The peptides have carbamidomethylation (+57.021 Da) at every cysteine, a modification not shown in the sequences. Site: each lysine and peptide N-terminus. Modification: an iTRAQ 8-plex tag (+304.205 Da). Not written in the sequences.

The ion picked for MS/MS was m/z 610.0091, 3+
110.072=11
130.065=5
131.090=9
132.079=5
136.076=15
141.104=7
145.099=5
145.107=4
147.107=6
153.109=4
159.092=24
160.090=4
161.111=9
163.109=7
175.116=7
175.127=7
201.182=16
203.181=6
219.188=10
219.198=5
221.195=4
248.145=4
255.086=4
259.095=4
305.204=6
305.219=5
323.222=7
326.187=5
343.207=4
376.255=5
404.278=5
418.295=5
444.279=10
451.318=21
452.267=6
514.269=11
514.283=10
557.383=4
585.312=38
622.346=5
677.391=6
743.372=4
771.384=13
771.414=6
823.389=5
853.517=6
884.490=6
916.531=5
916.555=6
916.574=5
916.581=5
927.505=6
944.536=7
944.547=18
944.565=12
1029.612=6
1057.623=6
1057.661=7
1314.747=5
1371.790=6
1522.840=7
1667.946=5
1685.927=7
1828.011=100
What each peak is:
ion	m/z
y1 +R	175.12
y3 +PA	343.21
y5 +GN	514.27
y6 +A	585.31
y7 +W	771.38
y8 +L	884.49
b6	944.55
b7 +L	1057.62
b8(2+) +W	622.35
b9 +A	1314.75
b10 +G	1371.79
y3-17	326.19
b6-17	927.51
b10-18(2+)	677.39
p	1828.01
imm W	159.09
Sequence: RIPSGELWAGNPAR
Assignment confidence: 99%
Mods: only the fixed ones | Molecular formula: C74[13C]7H130N25[15N]O22 | Calculated monoisotopic mass: 1827.0058 Da | Matched intensity: 44% | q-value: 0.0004 | Protein match: Uncharacterized protein (Ahy_B03g064011, A0A444ZYG1) | Location: 190-203 | Observed mass: 1827.005 Da | Order not shown by the fragments: R1-E6, P12-A13

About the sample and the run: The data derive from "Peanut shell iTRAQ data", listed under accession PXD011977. Source organism: Arachis hypogaea. Conditions of this sample: run type: fraction series; material: shell; extract: high-pH reversed-phase peptide fraction; itraq channels: mixed treatment conditions. Enzyme used for proteolysis: trypsin. Measurements were performed with TripleTOF 5600 as the instrument.